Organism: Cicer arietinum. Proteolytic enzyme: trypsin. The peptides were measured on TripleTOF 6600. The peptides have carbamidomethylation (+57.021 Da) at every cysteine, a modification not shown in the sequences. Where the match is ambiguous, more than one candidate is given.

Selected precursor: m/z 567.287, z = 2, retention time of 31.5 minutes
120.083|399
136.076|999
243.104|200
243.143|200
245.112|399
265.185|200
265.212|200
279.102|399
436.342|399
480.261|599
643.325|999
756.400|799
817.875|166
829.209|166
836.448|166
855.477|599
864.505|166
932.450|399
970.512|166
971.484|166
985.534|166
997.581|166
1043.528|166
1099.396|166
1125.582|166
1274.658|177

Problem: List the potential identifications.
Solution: YDVLYSAFR
Posterior probability: 99%
Next best: none in contention

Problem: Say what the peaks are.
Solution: 480.26 -> y4 | 643.33 -> y5 +Y | 756.40 -> y6 +L | 855.48 -> y7 +V | 970.51 -> y8 +D | 279.10 -> b2 +YD | 120.08 -> imm. F | 136.08 -> imm. Y

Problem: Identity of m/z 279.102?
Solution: The peak at m/z 279.102 belongs to b2, i.e. the first 2 residues (YD), charge 1+.

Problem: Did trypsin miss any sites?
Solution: No.

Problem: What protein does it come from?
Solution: Phytochromobilin:ferredoxin oxidoreductase, chloroplastic isoform X1 (LOC101506703, A0A1S3DZX6), residues 197 to 205; the same sequence is also encoded elsewhere (other genes: 1).